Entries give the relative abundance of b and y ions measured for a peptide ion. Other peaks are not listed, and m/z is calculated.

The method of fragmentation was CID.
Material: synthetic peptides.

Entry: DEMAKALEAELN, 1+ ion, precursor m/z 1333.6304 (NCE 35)
376.12 1 b3
446.22 1 y4
447.15 6 b4
575.25 6 b5
575.27 6 y5
646.29 14 b6
688.35 3 y6
759.37 22 b7
759.39 22 y7
887.48 6 y8
888.41 36 b8
958.52 6 y9
959.45 32 b9
1088.49 48 b10
1089.56 10 y10
1201.58 100 b11
1218.60 18 y11

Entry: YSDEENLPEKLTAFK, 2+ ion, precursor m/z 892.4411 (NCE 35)
294.18 5 y2
365.22 4 y3
366.13 2 b3
418.75 1 y7^2
466.27 9 y4
467.27 4 y8^2
495.17 3 b4
579.35 9 y5
603.27 1 b10^2
624.21 4 b5
645.36 6 y11^2
707.45 10 y6
709.88 27 y12^2
710.34 27 b12^2
738.26 5 b6
745.85 2 b13^2
767.39 16 y13^2
810.91 10 y14^2
819.39 3 b14^2
836.49 3 y7
851.34 19 b7
933.54 100 y8
948.39 1 b8
1046.62 15 y9
1077.44 3 b9
1160.67 22 y10
1205.53 1 b10
1289.71 8 y11
1318.62 6 b11
1418.75 1 y12
1419.66 6 b12
1490.70 9 b13
1533.78 1 y13
1620.81 1 y14
1637.77 4 b14

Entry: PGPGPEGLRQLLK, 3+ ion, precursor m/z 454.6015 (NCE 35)
147.11 2 y1
155.08 6 b2
187.14 1 y3^2
251.17 1 y4^2
252.13 1 b3
260.20 1 y2
309.16 2 b4
329.22 1 y5^2
373.28 1 y3
385.77 1 y6^2
406.21 1 b5
414.28 9 y7^2
431.23 1 b9^2
478.80 1 y8^2
495.26 2 b10^2
501.34 1 y4
527.32 8 y9^2
535.25 2 b6
551.80 7 b11^2
555.84 10 y10^2
592.27 1 b7
604.36 100 y11^2
608.35 12 b12^2
632.87 72 y12^2
657.44 1 y5
705.36 1 b8
770.52 1 y6
827.55 1 y7
861.46 1 b9
956.59 1 y8
989.52 1 b10
1053.64 1 y9
1102.60 1 b11
1110.66 1 y10

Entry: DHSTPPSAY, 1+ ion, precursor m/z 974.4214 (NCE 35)
340.13 1 b3
340.15 1 y3
437.20 5 y4
441.17 2 b4
534.26 100 y5
538.23 1 b5
635.28 14 b6
635.30 14 y6
722.31 6 b7
722.34 6 y7
793.35 23 b8
859.39 4 y8

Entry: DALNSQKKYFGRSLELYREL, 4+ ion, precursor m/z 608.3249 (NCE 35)
187.07 3 b2
209.13 1 y3^2
261.14 1 y2
290.66 1 y4^2
295.83 1 b8^3
300.16 2 b3
347.20 1 y5^2
350.19 1 b9^3
379.20 1 b7^2
399.21 1 b10^3
411.72 1 y6^2
412.56 1 y10^3
414.20 1 b4
417.25 1 y3
418.22 1 b11^3
443.24 1 b8^2
461.59 1 y11^3
468.26 1 y7^2
470.25 1 b12^3
499.26 1 b13^3
501.23 1 b5
515.94 5 y12^3
524.77 4 b9^2
558.64 3 y13^3
579.97 34 b15^3
580.31 27 y4
589.83 2 y9^2
598.31 1 b10^2
601.34 1 y14^3
617.66 1 b16^3
618.34 5 y10^2
629.29 1 b6
644.02 2 y15^3
691.88 25 y11^2
693.39 11 y5
711.05 34 y17^3
724.05 1 b18^3
748.74 100 y18^3
757.38 1 b7
767.07 3 b19^3
772.42 4 y19^3
773.41 35 y12^2
822.44 1 y6
837.45 8 y13^2
869.45 1 b15^2
885.48 3 b8
901.50 3 y14^2
925.99 1 b16^2
935.52 1 y7
965.53 1 y15^2
1009.05 1 y16^2
1022.55 1 y8
1048.54 1 b9
1085.57 1 b18^2
1122.61 1 y18^2
1150.10 1 b19^2
1158.13 1 y19^2
1195.61 1 b10
1252.63 1 b11

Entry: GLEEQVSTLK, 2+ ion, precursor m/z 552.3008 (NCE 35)
171.11 12 b2
260.20 10 y2
274.18 1 y5^2
300.16 10 b3
338.21 1 y6^2
361.24 45 y3
402.73 1 y7^2
429.20 18 b4
448.28 100 y4
467.25 59 y8^2
523.79 3 y9^2
547.34 22 y5
557.26 1 b5
656.33 68 b6
675.40 28 y6
743.36 35 b7
804.45 62 y7
844.40 7 b8
933.49 62 y8
957.49 24 b9

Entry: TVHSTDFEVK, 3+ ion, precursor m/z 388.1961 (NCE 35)
123.59 1 y2^2
147.11 9 y1
169.59 1 b3^2
188.12 1 y3^2
201.12 8 b2
213.11 2 b4^2
246.18 84 y2
261.65 41 y4^2
319.16 8 y5^2
321.15 67 b6^2
338.18 9 b3
375.22 34 y3
413.20 3 y7^2
425.21 3 b4
459.20 23 b8^2
508.74 10 b9^2
522.29 100 y4
526.26 6 b5
531.27 27 y9^2
637.32 27 y5
641.29 28 b6
738.37 2 y6
788.36 8 b7
825.40 3 y7
917.40 3 b8

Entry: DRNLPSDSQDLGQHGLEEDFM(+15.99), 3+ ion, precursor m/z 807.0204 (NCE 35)
250.13 1 b4^2
272.14 1 b2
313.12 6 y2
386.18 1 b3
428.15 5 y3
443.21 1 b8^2
497.20 1 y8^2
499.26 4 b4
507.24 1 b9^2
557.19 5 y4
564.75 2 b10^2
589.74 2 y10^2
596.32 1 b5
646.28 2 y11^2
649.80 1 b12^2
683.35 1 b6
686.23 5 y5
713.83 2 b13^2
767.83 1 y13^2
782.36 2 b14^2
798.37 1 b7
799.32 1 y6
810.87 1 b15^2
811.34 1 y14^2
856.34 1 y7
867.41 31 b16^2
868.86 10 y15^2
885.41 1 b8
912.37 1 y16^2
931.93 46 b17^2
960.90 8 y17^2
993.40 1 y8
996.46 53 b18^2
1013.46 2 b9
1017.44 1 y18^2
1053.97 48 b19^2
1074.46 1 y19^2
1121.46 1 y9
1127.50 100 b20^2
1128.49 37 b10
1152.51 1 y20^2
1178.48 3 y10
1241.58 2 b11
1291.56 1 y11
1298.60 1 b12
1406.59 1 y12
1426.66 1 b13

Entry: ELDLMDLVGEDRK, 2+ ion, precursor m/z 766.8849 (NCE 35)
243.13 3 b2
303.21 36 y2
352.19 1 y6^2
358.16 13 b3
408.73 2 y7^2
418.24 19 y3
466.25 3 y8^2
471.24 9 b4
531.77 3 y9^2
547.28 11 y4
588.31 57 y10^2
602.29 11 b5
604.30 100 y5
645.82 36 y11^2
693.83 6 b12^2
702.36 24 y12^2
703.37 50 y6
717.31 26 b6
816.46 77 y7
830.40 14 b7
929.46 19 b8
931.48 56 y8
986.49 4 b9
1062.52 40 y9
1115.53 8 b10
1175.61 7 y10
1230.56 11 b11
1290.64 8 y11
1386.66 8 b12
1403.72 1 y12

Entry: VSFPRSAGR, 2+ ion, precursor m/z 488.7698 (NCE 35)
175.12 82 y1
187.11 20 b2
232.14 6 y2
273.66 2 y5^2
303.18 13 y3
322.19 100 y6^2
334.18 4 b3
373.20 9 b7^2
390.21 63 y4
395.72 90 y7^2
401.71 7 b8^2
431.23 15 b4
439.24 34 y8^2
546.31 2 y5
587.33 28 b5
643.36 27 y6
674.36 9 b6
745.40 10 b7
790.43 12 y7
802.42 82 b8
877.46 3 y8